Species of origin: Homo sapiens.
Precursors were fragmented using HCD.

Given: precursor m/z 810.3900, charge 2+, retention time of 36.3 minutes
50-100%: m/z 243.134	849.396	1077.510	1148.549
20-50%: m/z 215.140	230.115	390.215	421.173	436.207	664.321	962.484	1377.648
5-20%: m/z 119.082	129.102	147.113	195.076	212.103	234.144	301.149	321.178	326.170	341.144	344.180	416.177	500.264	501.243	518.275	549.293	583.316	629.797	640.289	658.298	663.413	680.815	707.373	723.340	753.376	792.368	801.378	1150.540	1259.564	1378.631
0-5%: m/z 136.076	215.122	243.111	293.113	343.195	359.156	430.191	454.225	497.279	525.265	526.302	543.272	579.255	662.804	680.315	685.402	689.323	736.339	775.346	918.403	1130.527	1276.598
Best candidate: LETQADLGQDLDSSK, 99%
Modified residues: none
Explained intensity: 76%
Bonds covered: 13 of 14
Species: Homo sapiens
Assigned peaks:
y1 +K	147.113
y2 +S	234.144
y3 +S	321.178
y4 +D	436.207
y5 +L	549.293
y6 +D	664.321
y7 +Q	792.368
y8 +G	849.396
y9 +L	962.484
y10 +D	1077.510
y11 +A	1148.549
y12 +Q	1276.598
y13 +T	1377.648
y13++	689.323
b2 +LE	243.134
b3 +T	344.180
b5 +QA	543.272
b6 +D	658.298
y1-H2O	129.102
y7-NH3	775.346
y11-H2O	1130.527
y12-NH3	1259.564
y12-H2O++	629.797
y13-H2O++	680.315
y13-NH3++	680.815
b3-H2O	326.170
b4-H2O	454.225
b5-H2O	525.265
b6-H2O	640.289
b7-H2O	753.376
a2	215.140
precursor-H2O++	801.378
internal TQ-H2O	212.103
internal TQ	230.115
internal TQA	301.149
internal ETQ-H2O	341.144
internal ETQ	359.156
internal TQAD	416.177
internal ETQA	430.191